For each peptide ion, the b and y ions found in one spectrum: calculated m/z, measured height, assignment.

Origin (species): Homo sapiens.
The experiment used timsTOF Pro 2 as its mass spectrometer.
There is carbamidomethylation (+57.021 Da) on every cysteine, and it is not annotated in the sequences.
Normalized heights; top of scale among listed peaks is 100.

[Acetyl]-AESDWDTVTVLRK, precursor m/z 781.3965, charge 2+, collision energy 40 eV
330.130=84 (b3)
416.298=69 (y3)
445.157=71 (b4)
515.366=54 (y4)
616.414=100 (y5)
631.236=54 (b5)
715.482=69 (y6)
746.263=46 (b6)
816.530=64 (y7)
847.310=23 (b7)
931.557=68 (y8)
946.379=65 (b8)
1117.636=29 (y9)
1232.663=49 (y10)
1319.695=76 (y11)
1415.680=67 (b12)
1448.738=46 (y12)

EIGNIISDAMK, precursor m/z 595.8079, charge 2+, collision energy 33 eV
243.134=34 (b2)
300.155=34 (b3)
349.190=42 (y3)
414.198=33 (b4)
464.217=62 (y4)
527.282=47 (b5)
551.249=70 (y5)
664.333=100 (y6)
777.417=51 (y7)
891.460=35 (y8)
948.482=75 (y9)

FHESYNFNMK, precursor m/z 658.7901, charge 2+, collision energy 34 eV
285.135=37 (b2)
392.196=62 (y3)
903.403=89 (y7)
1032.446=71 (y8)
1170.467=100 (b9)

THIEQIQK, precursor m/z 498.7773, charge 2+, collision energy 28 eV
239.114=88 (b2)
275.171=100 (y2)
388.255=64 (y3)
481.241=55 (b4)
609.299=66 (b5)
645.357=36 (y5)
722.383=41 (b6)
758.441=60 (y6)

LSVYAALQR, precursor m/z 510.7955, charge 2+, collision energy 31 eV
303.178=41 (y2)
416.262=44 (y3)
463.255=77 (b4)
487.299=97 (y4)
534.292=40 (b5)
558.336=46 (y5)
721.399=62 (y6)
820.468=100 (y7)
907.500=49 (y8)

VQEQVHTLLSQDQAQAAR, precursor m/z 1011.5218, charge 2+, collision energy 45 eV
516.289=100 (y5)
644.347=43 (y6)
721.363=70 (b6)
759.374=60 (y7)
822.410=24 (b7)
974.465=46 (y9)
1048.579=58 (b9)
1087.549=41 (y10)
1200.633=82 (y11)
1301.681=64 (y12)